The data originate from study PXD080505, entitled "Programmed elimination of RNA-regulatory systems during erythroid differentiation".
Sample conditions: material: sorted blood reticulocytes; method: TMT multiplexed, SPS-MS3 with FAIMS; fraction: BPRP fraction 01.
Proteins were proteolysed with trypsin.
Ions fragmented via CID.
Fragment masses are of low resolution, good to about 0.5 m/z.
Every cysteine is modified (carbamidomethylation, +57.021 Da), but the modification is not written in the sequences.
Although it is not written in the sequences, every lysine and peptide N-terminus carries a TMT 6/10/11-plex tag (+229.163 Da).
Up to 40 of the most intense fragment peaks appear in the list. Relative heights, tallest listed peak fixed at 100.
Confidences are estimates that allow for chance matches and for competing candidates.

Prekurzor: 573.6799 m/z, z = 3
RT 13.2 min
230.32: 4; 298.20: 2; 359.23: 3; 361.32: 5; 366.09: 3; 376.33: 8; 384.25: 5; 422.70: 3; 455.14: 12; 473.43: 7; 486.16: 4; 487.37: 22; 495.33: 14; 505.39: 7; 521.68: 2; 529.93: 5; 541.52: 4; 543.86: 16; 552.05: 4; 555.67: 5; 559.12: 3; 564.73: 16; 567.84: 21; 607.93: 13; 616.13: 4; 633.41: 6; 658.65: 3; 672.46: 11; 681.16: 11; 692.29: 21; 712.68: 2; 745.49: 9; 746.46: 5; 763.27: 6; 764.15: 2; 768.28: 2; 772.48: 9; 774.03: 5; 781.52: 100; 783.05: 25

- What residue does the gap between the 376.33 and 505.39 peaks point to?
  They sit 129.06 apart, and that matches glutamate (E) (residue mass 129.04).

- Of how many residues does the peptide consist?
  Peptide length = 8 residues.

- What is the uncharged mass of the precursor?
  1718.018 Da [(m/z − 1.00728) × 3].

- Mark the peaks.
  376.33 (y1+ +K) | 505.39 (y2+ +E) | 633.41 (y3+ +Q) | 681.16 (y7++) | 543.86 (b5++) | 607.93 (b6++ +Q) | 487.37 (b4++ or y2-H2O+) | 567.84 (precursor-H2O+++)

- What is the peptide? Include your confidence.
  EKQELQEK (0.99)

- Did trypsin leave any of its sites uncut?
  The enzyme failed to cut after K2, giving a count of 1.